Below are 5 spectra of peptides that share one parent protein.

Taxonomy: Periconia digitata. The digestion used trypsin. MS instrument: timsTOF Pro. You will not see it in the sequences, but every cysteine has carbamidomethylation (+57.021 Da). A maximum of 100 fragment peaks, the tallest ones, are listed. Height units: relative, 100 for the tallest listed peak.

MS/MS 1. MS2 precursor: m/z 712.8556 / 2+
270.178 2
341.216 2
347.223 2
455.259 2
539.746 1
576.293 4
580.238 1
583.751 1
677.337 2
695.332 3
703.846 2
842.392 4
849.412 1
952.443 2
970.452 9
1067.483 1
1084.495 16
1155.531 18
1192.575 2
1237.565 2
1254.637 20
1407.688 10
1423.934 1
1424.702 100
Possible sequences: {"AVVANGAEHNDLSK": "very high"}
Annotation: 270.178 (b3) | 341.216 (b4) | 347.223 (y3) | 455.259 (b5) | 539.746 (b11++) | 576.293 (y5) | 677.337 (y13++) | 695.332 (b8-NH3) | 703.846 (prec-H2O++) | 842.392 (y7) | 849.412 (b9) | 952.443 (y9-H2O) | 970.452 (y9) | 1084.495 (y10) | 1155.531 (y11) | 1237.565 (y12-NH3) | 1424.702 (prec)

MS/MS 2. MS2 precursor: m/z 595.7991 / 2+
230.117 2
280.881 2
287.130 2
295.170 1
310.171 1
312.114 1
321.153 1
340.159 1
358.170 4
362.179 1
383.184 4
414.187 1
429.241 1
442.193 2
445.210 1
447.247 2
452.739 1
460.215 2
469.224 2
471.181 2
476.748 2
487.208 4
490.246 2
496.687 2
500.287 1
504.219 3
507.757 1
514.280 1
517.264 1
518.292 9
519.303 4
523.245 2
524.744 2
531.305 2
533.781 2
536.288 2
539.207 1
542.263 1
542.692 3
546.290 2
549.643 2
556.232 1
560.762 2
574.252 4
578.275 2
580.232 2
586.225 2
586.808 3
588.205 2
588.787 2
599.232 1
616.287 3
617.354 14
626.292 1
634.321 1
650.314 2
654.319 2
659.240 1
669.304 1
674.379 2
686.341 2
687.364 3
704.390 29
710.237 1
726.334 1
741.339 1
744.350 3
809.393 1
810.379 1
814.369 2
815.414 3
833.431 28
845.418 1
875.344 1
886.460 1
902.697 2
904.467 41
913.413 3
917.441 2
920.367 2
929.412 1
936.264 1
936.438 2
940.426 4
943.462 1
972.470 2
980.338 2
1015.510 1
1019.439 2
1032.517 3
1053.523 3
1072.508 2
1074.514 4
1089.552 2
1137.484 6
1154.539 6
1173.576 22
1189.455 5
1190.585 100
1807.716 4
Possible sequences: {"TGQAESVAQTAK": "very high"}
Annotation: 287.130 (b3) | 340.159 (b4-H2O) | 358.170 (b4) | 429.241 (y4-H2O) | 447.247 (y4) | 452.739 (y9++) | 487.208 (b5) | 500.287 (y5-H2O) | 507.757 (y10-H2O++) | 518.292 (y5) | 556.232 (b6-H2O) | 574.252 (b6) | 586.808 (prec-H2O++) | 617.354 (y6) | 687.364 (y7-NH3) | 704.390 (y7) | 726.334 (b8-H2O) | 744.350 (b8) | 815.414 (y8-H2O) | 833.431 (y8) | 886.460 (y9-H2O) | 904.467 (y9) | 1015.510 (y10-NH3) | 1032.517 (y10) | 1072.508 (y11-NH3) | 1089.552 (y11)

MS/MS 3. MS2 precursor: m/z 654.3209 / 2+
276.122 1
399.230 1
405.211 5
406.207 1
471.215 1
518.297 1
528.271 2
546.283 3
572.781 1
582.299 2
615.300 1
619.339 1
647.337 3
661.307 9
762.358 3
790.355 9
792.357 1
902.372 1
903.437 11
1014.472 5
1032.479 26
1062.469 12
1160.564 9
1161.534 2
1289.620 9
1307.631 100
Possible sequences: {"FKELEN[+0.9840]GQDVK": "very high"}
Annotation: 405.211 (b3) | 518.297 (b4) | 528.271 (y5-H2O) | 546.283 (y5) | 619.339 (a5) | 647.337 (b5) | 661.307 (y6) | 762.358 (b6) | 790.355 (y7) | 903.437 (y8) | 1014.472 (y9-H2O) | 1032.479 (y9) | 1062.469 (b9) | 1160.564 (y10) | 1161.534 (b10)

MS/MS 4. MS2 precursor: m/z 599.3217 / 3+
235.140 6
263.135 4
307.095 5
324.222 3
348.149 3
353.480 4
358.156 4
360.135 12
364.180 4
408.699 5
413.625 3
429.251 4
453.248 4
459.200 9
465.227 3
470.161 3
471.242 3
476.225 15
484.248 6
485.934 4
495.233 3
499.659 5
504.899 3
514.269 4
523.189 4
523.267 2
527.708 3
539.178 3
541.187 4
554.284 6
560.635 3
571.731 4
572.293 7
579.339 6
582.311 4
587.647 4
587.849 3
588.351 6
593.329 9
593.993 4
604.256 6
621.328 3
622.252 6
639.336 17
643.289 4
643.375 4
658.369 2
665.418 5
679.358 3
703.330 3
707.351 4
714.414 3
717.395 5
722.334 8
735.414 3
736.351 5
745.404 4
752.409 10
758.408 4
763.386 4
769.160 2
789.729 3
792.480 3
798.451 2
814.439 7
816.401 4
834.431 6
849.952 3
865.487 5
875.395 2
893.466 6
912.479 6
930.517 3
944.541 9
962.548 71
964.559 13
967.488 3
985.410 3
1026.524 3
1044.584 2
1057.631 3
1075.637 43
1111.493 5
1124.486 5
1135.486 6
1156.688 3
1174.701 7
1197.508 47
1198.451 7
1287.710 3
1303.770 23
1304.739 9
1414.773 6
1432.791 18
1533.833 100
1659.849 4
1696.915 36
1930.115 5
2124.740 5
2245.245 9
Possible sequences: {"VYTEEVLPLIHFAHK": "very high"}
Annotation: 235.140 (a2) | 263.135 (b2) | 358.156 (internal EEV) | 360.135 (internal TEE) | 364.180 (b3) | 471.242 (internal EEVL) | 579.339 (y10-NH3++) | 587.849 (y10++) | 593.329 (prec-H2O+++) | 604.256 (b5-H2O) | 639.336 (y5) | 643.375 (y11-H2O++) | 703.330 (b6-H2O) | 752.409 (y6) | 758.408 (y13-H2O++) | 816.401 (b7-H2O) | 834.431 (b7) | 865.487 (y7) | 962.548 (y8) | 1026.524 (b9-H2O) | 1075.637 (y9) | 1174.701 (y10) | 1303.770 (y11) | 1414.773 (y12-H2O) | 1432.791 (y12) | 1533.833 (y13) | 1696.915 (y14)

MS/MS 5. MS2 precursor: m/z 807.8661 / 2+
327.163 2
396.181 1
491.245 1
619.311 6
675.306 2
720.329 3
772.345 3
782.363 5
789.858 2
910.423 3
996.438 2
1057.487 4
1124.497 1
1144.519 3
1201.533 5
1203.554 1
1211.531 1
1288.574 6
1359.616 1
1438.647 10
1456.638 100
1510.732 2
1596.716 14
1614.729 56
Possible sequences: {"ASPASGSFQYQSGEAK": "very high"}
Annotation: 327.163 (b4) | 396.181 (b5-H2O) | 491.245 (y5) | 619.311 (y6) | 720.329 (y14-NH3++) | 772.345 (y15++) | 782.363 (y7) | 910.423 (y8) | 996.438 (b10) | 1057.487 (y9) | 1124.497 (b11) | 1144.519 (y10) | 1201.533 (y11) | 1211.531 (b12) | 1288.574 (y12) | 1359.616 (y13) | 1438.647 (y14-H2O) | 1614.729 (prec)

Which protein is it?
Cytochrome b-c1 complex subunit 2, mitochondrial (PDIGIT_LOCUS4020, A0A9W4U9T1).

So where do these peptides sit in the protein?
ASPASGSFQYQSGEAK (29-44), VYTEEVLPLIHFAHK (147-161), AVVANGAEHNDLSK (219-232), TGQAESVAQTAK (343-354), FKELENGQDVK (382-392).

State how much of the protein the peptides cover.
68 out of 459 residues (15%).